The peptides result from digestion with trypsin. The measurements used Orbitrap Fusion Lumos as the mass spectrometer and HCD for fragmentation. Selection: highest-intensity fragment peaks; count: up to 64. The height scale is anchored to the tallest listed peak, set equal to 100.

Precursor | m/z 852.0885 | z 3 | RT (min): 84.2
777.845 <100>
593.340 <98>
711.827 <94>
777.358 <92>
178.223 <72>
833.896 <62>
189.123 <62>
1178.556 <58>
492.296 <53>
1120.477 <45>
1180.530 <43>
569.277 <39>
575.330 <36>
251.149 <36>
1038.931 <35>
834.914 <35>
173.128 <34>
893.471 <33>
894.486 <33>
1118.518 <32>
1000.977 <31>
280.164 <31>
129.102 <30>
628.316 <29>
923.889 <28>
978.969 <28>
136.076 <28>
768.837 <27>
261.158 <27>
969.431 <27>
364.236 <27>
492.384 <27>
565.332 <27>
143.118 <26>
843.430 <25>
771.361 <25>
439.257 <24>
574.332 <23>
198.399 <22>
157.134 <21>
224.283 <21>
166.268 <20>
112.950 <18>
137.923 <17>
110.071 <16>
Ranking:
1) HLIQTPSGC(cam)GEQNMIGMTPTVIAV (0.90)
PTMs: carbamidomethylation on C9 | Chemical formula: C108H180N30O35S3 | Monoisotopic mass: 2553.2390 Da | Mass error: +1.8 ppm | Share of listed intensity explained: 41% | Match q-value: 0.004 | From protein: Complement C3 (C3, Q2UVX4) | Protein positions: 1001-1024 | Organism: Bos taurus | Precursor neutral mass: 2553.244 Da | Peptide ends: one end was not made by the enzyme | Order taken from the database: H1-L2, P6-E11, Q12-N13, G16-I22, A23-V24
Marked peaks: 593.340 (b5) | 711.827 (b13++) | 777.358 (b14++) | 833.896 (b15++) | 189.123 (y2) | 492.296 (b4) | 1180.530 (b11) | 575.330 (b5-H2O) | 251.149 (b2) | 1118.518 (b21-NH3++) | 768.837 (b14-NH3++) | 969.431 (b18-H2O++) | 364.236 (b3) | 110.071 (immonium H)